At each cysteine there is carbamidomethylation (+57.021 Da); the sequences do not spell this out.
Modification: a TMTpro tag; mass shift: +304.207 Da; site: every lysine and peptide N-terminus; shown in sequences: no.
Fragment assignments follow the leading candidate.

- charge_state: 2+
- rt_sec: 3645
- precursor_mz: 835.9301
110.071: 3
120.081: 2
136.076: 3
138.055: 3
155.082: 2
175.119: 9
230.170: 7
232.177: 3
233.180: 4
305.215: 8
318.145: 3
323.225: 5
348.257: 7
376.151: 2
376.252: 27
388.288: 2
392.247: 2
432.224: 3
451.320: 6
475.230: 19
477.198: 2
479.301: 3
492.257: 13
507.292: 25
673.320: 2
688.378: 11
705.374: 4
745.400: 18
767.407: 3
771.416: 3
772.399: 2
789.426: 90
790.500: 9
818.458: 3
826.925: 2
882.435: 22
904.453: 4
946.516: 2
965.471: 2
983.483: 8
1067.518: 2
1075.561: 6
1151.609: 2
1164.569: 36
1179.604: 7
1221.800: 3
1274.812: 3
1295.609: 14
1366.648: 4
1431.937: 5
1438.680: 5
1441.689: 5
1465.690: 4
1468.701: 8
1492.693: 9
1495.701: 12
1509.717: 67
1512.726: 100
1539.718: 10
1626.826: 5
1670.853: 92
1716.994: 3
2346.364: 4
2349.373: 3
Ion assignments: 175.119 y1, 492.257 y4, 688.378 y6, 789.426 y7, 904.453 y8, 1067.518 y9, 1164.569 y10, 1295.609 y11, 376.252 b1, 507.292 b2, 767.407 b4, 882.435 b5, 983.483 b6, 1179.604 b8, 475.230 y4-NH3, 771.416 y7-H2O, 772.399 y7-NH3, 965.471 b6-H2O, 348.257 a1, 479.301 a2, 1151.609 a8, 826.925 precursor-H2O^2+, 1670.853 precursor, 155.082 int(PG), 318.145 int(PGY), 376.151 int(PYD), 477.198 int(PYDT), 673.320 int(PYDTPV), 136.076 immonium Y, 305.215 intact tag
Match: AMPYDTPVPGYR (very strong, 99%)
PTMs: only the fixed ones
Calculated monoisotopic mass: 1669.8459 Da
Precursor mass error: -0.1 ppm
Intensity explained: 56%
Cleavages seen: 8 of 11
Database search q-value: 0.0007
Observed mass: 1669.846 Da
Termini: one end was not made by the enzyme

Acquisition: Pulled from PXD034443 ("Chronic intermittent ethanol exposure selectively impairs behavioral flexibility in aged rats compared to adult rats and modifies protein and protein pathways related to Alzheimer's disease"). The sample was prepared from Rattus norvegicus. Experimental condition: material: hippocampus; time: aged (70 weeks old at start); tmt mix: ethanol gavage and water gavage rats; fraction: 2. Proteins were subjected to digestion with trypsin. The measurements were made on Q Exactive HF.